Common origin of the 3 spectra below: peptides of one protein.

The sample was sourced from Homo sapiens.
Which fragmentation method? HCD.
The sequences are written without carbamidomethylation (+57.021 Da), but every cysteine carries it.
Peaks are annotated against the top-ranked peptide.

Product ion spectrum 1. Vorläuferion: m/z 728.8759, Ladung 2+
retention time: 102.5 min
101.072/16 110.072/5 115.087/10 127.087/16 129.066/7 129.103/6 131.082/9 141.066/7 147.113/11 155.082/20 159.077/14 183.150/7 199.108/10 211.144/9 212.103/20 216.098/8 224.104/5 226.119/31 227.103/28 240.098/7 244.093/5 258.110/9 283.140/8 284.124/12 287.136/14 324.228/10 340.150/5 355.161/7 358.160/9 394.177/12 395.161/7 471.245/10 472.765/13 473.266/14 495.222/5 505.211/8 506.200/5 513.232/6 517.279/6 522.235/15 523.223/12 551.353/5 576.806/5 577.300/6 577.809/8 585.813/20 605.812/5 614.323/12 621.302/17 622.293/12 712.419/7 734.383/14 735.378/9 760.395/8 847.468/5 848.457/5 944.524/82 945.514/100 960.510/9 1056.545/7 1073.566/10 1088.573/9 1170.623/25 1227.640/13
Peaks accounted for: 101.072 is immonium Q, 127.087 is internal-GP-CO, 129.066 is internal-AG, 129.103 is y1-H2O, 131.082 is a2, 141.066 is b2-H2O, 147.113 is y1, 155.082 is internal-GP, 159.077 is b2, 183.150 is internal-PL-CO, 199.108 is internal-PQ[+0.9840]-CO, 211.144 is internal-PL, 212.103 is b3-H2O, 216.098 is internal-QS, 226.119 is internal-AGP, 227.103 is internal-PQ[+0.9840], 284.124 is internal-GPQ[+0.9840], 287.136 is b4, 324.228 is internal-PLL, 355.161 is internal-AGPQ[+0.9840], 394.177 is y3, 472.765 is y8++, 473.266 is y8++ 13C, 495.222 is b6-H2O, 505.211 is y4-NH3, 513.232 is b6, 522.235 is y4, 551.353 is internal-PLLVQ, 576.806 is y10-H2O++, 577.300 is y10-NH3++, 585.813 is y10++, 605.812 is y11-NH3++, 614.323 is y11++, 621.302 is y5, 734.383 is y6, 847.468 is y7, 944.524 is y8, 1056.545 is y9-NH3, 1073.566 is y9, 1170.623 is y10, 1227.640 is y11
Best match: ASAGPQ[+0.9840]PLLVQSCK
Assignment confidence: very strong, 99%

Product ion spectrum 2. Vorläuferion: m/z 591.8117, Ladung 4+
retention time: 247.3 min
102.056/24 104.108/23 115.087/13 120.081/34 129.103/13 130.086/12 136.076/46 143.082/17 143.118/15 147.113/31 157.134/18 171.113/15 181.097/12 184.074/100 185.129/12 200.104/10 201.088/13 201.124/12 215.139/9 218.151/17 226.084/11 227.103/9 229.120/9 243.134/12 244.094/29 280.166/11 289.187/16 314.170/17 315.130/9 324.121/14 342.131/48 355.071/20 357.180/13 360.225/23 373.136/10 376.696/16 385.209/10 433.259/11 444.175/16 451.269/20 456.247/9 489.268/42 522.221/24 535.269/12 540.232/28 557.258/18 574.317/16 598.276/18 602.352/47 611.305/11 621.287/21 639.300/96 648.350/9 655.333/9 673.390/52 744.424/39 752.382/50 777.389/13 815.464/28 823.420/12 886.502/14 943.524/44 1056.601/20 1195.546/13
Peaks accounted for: 102.056 is immonium E, 115.087 is internal-AA-CO, 129.103 is y1-H2O, 130.086 is y1-NH3, 143.082 is internal-AA, 143.118 is internal-LG-CO, 147.113 is y1, 157.134 is internal-IA-CO, 171.113 is internal-LG, 185.129 is internal-IA, 200.104 is internal-GAA, 201.088 is internal-AE, 201.124 is y2-NH3, 215.139 is internal-EL-CO, 218.151 is y2, 226.084 is internal-EN-H2O, 227.103 is b2, 243.134 is internal-EL, 244.094 is internal-EN, 289.187 is y3, 314.170 is internal-IAE, 315.130 is internal-AEN, 324.121 is b3-H2O, 342.131 is b3, 357.180 is internal-NEL, 360.225 is y4, 373.136 is internal-ENE, 385.209 is internal-AAIE, 444.175 is internal-AENE, 489.268 is y5, 522.221 is b5-H2O, 540.232 is b5, 602.352 is y6, 611.305 is a6, 621.287 is b6-H2O, 639.300 is b6, 673.390 is y7, 744.424 is y8, 752.382 is b7, 815.464 is y9, 823.420 is b8, 886.502 is y10, 943.524 is y11, 1056.601 is y12, 1195.546 is b11
Best match: PEDPTVIAENELLGAAAAIEAAAK
Assignment confidence: very strong, 99%

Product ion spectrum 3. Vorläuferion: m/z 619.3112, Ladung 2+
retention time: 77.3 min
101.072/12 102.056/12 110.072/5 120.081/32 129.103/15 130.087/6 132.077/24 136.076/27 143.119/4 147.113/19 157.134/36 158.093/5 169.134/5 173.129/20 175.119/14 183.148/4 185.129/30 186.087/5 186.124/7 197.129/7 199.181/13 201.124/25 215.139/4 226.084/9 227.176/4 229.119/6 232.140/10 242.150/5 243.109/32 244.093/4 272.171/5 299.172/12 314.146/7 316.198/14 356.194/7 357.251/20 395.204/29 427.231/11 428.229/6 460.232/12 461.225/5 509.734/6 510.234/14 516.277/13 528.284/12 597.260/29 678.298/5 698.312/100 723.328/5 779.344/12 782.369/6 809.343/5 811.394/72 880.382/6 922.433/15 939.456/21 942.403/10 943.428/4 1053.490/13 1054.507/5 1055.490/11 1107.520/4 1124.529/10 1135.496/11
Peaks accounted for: 101.072 is immonium Q, 136.076 is immonium Y, 157.134 is a2, 158.093 is y1-NH3, 175.119 is y1, 185.129 is b2, 186.087 is internal-AN, 197.129 is internal-LT-H2O, 215.139 is internal-LT, 232.140 is y2, 242.150 is internal-QL, 243.109 is internal-NQ, 299.172 is b3, 314.146 is internal-ANQ, 356.194 is internal-NQL, 395.204 is y3, 427.231 is b4, 461.225 is y8-H2O++, 510.234 is y4, 597.260 is y5, 698.312 is y6, 811.394 is y7, 922.433 is y8-NH3, 939.456 is y8, 1053.490 is y9, 1107.520 is y10-NH3, 1124.529 is y10
Best match: LANQLTSDYGR
Assignment confidence: very strong, 99%

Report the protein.
Talin-1 (TLN1, Q9Y490).